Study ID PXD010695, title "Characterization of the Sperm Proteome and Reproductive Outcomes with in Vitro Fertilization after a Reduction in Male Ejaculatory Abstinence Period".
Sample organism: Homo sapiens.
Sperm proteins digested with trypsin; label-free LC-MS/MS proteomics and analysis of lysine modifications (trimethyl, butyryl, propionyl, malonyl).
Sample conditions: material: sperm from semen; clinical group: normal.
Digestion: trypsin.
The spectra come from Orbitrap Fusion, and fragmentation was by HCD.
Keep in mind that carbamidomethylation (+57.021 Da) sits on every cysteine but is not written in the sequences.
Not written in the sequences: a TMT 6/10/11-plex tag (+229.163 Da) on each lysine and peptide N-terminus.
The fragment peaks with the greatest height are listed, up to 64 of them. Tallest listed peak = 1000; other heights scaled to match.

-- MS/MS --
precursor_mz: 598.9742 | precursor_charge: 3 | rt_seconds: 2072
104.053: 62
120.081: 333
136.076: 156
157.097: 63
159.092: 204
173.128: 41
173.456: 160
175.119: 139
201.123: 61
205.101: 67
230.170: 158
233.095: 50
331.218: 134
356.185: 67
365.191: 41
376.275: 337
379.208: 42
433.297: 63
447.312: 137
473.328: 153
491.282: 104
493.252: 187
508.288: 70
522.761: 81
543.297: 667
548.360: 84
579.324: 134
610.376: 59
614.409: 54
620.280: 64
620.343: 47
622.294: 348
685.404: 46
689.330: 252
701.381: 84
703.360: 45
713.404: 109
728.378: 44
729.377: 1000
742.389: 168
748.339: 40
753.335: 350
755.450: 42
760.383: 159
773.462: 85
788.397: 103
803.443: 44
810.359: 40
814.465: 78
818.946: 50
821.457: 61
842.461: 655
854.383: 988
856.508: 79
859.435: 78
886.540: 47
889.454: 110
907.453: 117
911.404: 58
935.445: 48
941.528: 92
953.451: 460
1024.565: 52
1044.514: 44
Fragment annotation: Imm-M (104.053) | Imm-F (120.081) | Imm-W (159.092) | int VT-28 (173.128) | y1 (175.119) | int VT (201.123) | int TM-28 (205.101) | cleaved tag (230.170) | int TM (233.095) | b1 (331.218) | y3 (379.208) | y4 (493.252) | b3 (543.297) | y5 (622.294) | a4 (701.381) | b4 (729.377) | y6 (753.335) | a5 (814.465) | b5 (842.461) | y7 (854.383) | y8-18 (935.445) | b6 (941.528) | y8 (953.451) | b7-18 (1024.565)
Best candidate: TPDWLVTMENGFR
Probability correct: 99%
Formula: C78[13C]4H124N19[15N]O23S
Monoisotopic mass: 1793.8973 Da
Precursor error: +1.9 ppm
From protein: Protein FAM170A (FAM170A, A1A519)
Residues: 217-229
Organism: Homo sapiens
Measured neutral mass: 1793.901 Da
Order not fixed by the main ion series: P2-D3, G11-F12